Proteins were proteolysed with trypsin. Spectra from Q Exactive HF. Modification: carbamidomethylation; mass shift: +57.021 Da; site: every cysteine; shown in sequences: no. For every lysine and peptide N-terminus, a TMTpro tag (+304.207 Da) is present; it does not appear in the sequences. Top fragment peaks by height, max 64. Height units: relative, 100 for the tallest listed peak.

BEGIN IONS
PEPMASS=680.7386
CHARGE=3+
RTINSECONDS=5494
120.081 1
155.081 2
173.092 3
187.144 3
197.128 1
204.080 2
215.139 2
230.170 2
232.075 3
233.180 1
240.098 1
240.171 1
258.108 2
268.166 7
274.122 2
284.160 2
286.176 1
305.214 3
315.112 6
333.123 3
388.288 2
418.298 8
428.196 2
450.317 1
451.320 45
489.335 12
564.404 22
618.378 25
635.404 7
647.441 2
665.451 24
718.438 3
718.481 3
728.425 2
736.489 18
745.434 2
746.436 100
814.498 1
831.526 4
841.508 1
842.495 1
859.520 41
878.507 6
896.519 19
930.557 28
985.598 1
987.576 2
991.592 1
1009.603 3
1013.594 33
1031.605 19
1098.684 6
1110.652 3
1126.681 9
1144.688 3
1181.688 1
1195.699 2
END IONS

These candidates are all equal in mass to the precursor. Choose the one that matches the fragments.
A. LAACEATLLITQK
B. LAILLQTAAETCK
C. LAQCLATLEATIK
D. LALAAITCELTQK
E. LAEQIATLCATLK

E, i.e. LAEQIATLCATLK. Ion types: b and y; matched: 3 for A, 3 for B, 6 for C, 3 for D and 16 for E.

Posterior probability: 0.99
Explained peaks:
internal AT-H2O	155.08
internal AT	173.09
internal TL-CO	187.14
internal TL-H2O	197.13
internal CA-CO	204.08
internal TL	215.14
internal CA	232.08
internal EQ-H2O	240.10
internal EQ	258.11
internal IAT-H2O	268.17
internal LC	274.12
internal IAT	286.18
cleaved tag	305.21
internal CAT-H2O	315.11
internal CAT	333.12
b1	418.30
y1	451.32
b2	489.34
y2	564.40
b3	618.38
y3-H2O	647.44
y3	665.45
a4	718.44
y4-H2O	718.48
b4-H2O	728.43
y4	736.49
b4	746.44
a5	831.53
b5-H2O	841.51
b5-NH3	842.50
b5	859.52
y5-H2O	878.51
y5	896.52
b6	930.56
y6-H2O	991.59
y6	1009.60
b7-H2O	1013.59
b7	1031.61
y7	1110.65
b8-H2O	1126.68
b8	1144.69
y8	1181.69